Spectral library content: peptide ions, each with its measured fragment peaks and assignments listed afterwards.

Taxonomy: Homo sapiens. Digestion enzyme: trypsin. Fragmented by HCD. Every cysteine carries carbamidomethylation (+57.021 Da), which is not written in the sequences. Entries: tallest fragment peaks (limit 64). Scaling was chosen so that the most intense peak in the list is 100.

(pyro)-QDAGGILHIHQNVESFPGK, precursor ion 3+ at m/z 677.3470
• (110.07 16.1) [H immonium]
• (120.08 15.4) [F immonium]
• (129.10 21.0) [y1-H2O]
• (130.09 10.2) [y1-NH3]
• (147.11 20.3) [y1]
• (186.12 9.8) [y2-H2O]
• (199.18 22.4) [int. IL-CO]
• (204.14 18.0) [y2]
• (211.15 9.7)
• (215.14 9.1)
• (223.16 7.4) [int. LH-CO]
• (227.18 29.0) [int. IL]
• (251.15 16.4) [int. LH]
• (283.18 12.0) [y3-H2O]
• (298.11 14.8) [b3]
• (301.19 100.0) [y3]
• (310.21 9.2)
• (328.23 14.6)
• (355.13 16.7) [b4]
• (364.24 8.2) [int. ILH]
• (384.15 11.1) [a5]
• (402.24 7.2)
• (412.15 50.5) [b5]
• (448.26 9.0) [y4]
• (497.24 25.3) [a6]
• (499.27 8.1)
• (513.80 16.1)
• (525.23 15.8) [b6]
• (535.29 18.1) [y5]
• (555.32 10.5)
• (564.32 14.0)
• (571.79 11.5) [y10++]
• (577.30 12.0) [b11++]
• (578.31 10.9) [y16+++]
• (620.32 8.3)
• (628.33 8.2) [y11++]
• (634.32 27.7) [b12++]
• (664.33 19.8) [y6]
• (669.86 8.5)
• (671.67 12.8) [p-NH3+++]
• (683.85 14.5) [b13++]
• (696.86 24.7) [y12++]
• (717.38 20.7)
• (748.37 11.9) [b14++]
• (753.40 25.2) [y13++]
• (753.90 27.1) [y13++ isotope]
• (763.40 8.7) [y7]
• (775.38 16.8) [b8]
• (781.44 10.7)
• (782.88 20.2) [b15-H2O++]
• (791.89 10.1) [b15++]
• (816.45 18.6)
• (838.46 7.8)
• (838.96 10.7)
• (866.97 9.7) [y16++]
• (867.46 16.2) [y16++ isotope]
• (877.45 15.8) [y8]
• (888.46 11.4) [b9]
• (929.54 7.2)
• (1005.50 7.3) [y9]
• (1025.52 14.1) [b10]
• (1026.59 39.0)
• (1127.64 13.8)
• (1142.57 12.9) [y10]
ID confidence: 99%

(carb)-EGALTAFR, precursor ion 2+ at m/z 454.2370
• (102.06 65.3) [E immonium]
• (116.07 5.1)
• (116.11 4.6)
• (120.08 27.3) [F immonium]
• (127.09 4.3)
• (129.10 5.2)
• (136.08 35.3)
• (145.06 40.3) [a1]
• (147.11 4.7)
• (158.09 9.1) [y1-NH3]
• (169.06 4.8)
• (173.06 64.8) [b1]
• (174.15 17.0)
• (175.12 45.7) [y1]
• (185.13 4.3) [int. AL]
• (187.07 6.1)
• (197.13 4.4) [int. LT-H2O]
• (215.14 4.6) [int. LT]
• (230.08 81.3) [b2]
• (230.15 4.5)
• (234.13 14.5)
• (235.11 4.8)
• (245.09 5.3)
• (265.12 14.1)
• (266.00 5.0)
• (268.17 7.0)
• (271.18 11.5)
• (273.12 5.2) [a3]
• (283.11 4.3) [b3-H2O]
• (284.01 16.2)
• (284.09 4.2)
• (286.14 5.5)
• (288.20 10.2)
• (293.11 3.9)
• (301.12 24.4) [b3]
• (305.16 21.5) [y2-NH3]
• (310.18 9.2)
• (322.19 13.9) [y2]
• (376.20 5.7) [y3-NH3]
• (387.27 9.7)
• (393.23 29.8) [y3]
• (401.29 5.3)
• (436.23 5.0)
• (450.25 4.9)
• (476.27 5.7) [y4-H2O]
• (477.25 4.2) [y4-NH3]
• (489.32 4.2)
• (494.27 100.0) [y4]
• (502.30 8.1)
• (504.26 4.1)
• (509.27 12.9)
• (530.33 16.6)
• (589.35 16.4) [y5-H2O]
• (607.36 78.9) [y5]
• (615.38 15.9)
• (622.36 6.5)
• (645.36 23.6)
• (678.40 12.5) [y6]
• (707.38 4.7)
• (717.41 12.3) [y7-H2O]
• (735.42 93.4) [y7]
• (744.43 9.8)
• (792.43 4.6)
• (802.42 6.2)
ID confidence: 99%

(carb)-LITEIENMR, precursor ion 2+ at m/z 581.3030
• (185.16 2.3)
• (187.14 3.4) [int. IT-CO]
• (194.03 2.3)
• (197.13 4.1) [int. IT-H2O]
• (199.18 7.9)
• (203.10 3.7) [int. TE-CO]
• (210.03 13.2)
• (212.04 2.3)
• (213.16 2.5)
• (215.14 4.2) [int. IT]
• (227.18 3.8)
• (228.13 2.8)
• (231.10 5.6) [int. TE]
• (233.17 6.2)
• (242.19 2.5) [a2]
• (256.17 2.8)
• (258.15 1.9)
• (261.16 6.3)
• (270.18 13.5) [b2]
• (296.04 2.0)
• (304.17 21.1)
• (306.16 2.6) [y2]
• (310.21 3.9)
• (312.02 2.8)
• (326.17 2.7)
• (328.02 2.1)
• (341.22 1.9)
• (353.22 13.2) [b3-H2O]
• (358.17 1.9)
• (370.06 5.0)
• (371.23 3.4) [b3]
• (386.20 3.0)
• (387.19 4.5) [y6-H2O++]
• (403.18 2.8) [y3-NH3]
• (404.21 3.2)
• (417.25 7.7)
• (420.20 11.7) [y3]
• (448.28 2.7)
• (482.26 6.9) [b4-H2O]
• (494.25 2.5) [y8-H2O++]
• (517.30 8.5)
• (549.25 23.7) [y4]
• (550.79 3.0)
• (589.36 2.7)
• (627.36 3.1)
• (628.34 5.5)
• (645.37 8.5)
• (662.33 45.9) [y5]
• (690.41 4.2)
• (744.42 21.3)
• (773.35 3.5)
• (790.45 4.1)
• (791.36 29.5)
• (792.35 5.0)
• (848.39 2.6)
• (857.51 16.2)
• (874.41 2.2) [y7-H2O]
• (875.40 2.3) [y7-NH3]
• (892.42 100.0) [y7]
• (902.40 3.0)
• (904.53 3.0)
• (987.50 2.1) [y8-H2O]
• (1004.58 10.5)
• (1005.50 20.2) [y8]
ID confidence: 99%